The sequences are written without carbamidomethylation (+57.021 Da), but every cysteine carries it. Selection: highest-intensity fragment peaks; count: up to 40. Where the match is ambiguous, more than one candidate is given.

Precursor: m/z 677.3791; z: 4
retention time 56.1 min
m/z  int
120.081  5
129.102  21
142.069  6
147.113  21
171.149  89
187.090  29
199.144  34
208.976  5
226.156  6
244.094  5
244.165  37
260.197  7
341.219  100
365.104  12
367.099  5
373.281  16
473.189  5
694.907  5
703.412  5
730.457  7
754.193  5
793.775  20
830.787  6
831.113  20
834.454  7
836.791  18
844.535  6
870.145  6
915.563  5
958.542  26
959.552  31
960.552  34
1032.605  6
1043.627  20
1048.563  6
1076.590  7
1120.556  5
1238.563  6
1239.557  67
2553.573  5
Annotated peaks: 147.113 -> y1 +K, 244.165 -> y2 +P, 341.219 -> y3 +P, 730.457 -> y6 +YLL, 1043.627 -> y9 +GQK, 694.907 -> y12(2+) +TLM, 915.563 -> y16(2+), 1032.605 -> y18(2+) +SF, 793.775 -> y21(3+) +NNS, 836.791 -> y22(3+) +E, 199.144 -> b2 +VV, 129.102 -> y1-18, 226.156 -> y2-18, 171.149 -> a2, 244.094 -> int(EN), 120.081 -> F immonium
Possible sequences:
* VVENNSSFTKVITLMGQKYLLPPK | 0.90
Modifications: none; Elemental formula: C124H204N30O35S; Theoretical neutral mass: 2705.4826 Da; Bonds covered: 10 of 23; Observed mass: 2705.487 Da; Order taken from the database: N4-S6, S7-F8, T9-I12, T13-M15, G16-K18, Y19-L21

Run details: The biological material was derived from Homo sapiens. Protein cleavage by trypsin. For these spectra the fragmentation method was HCD.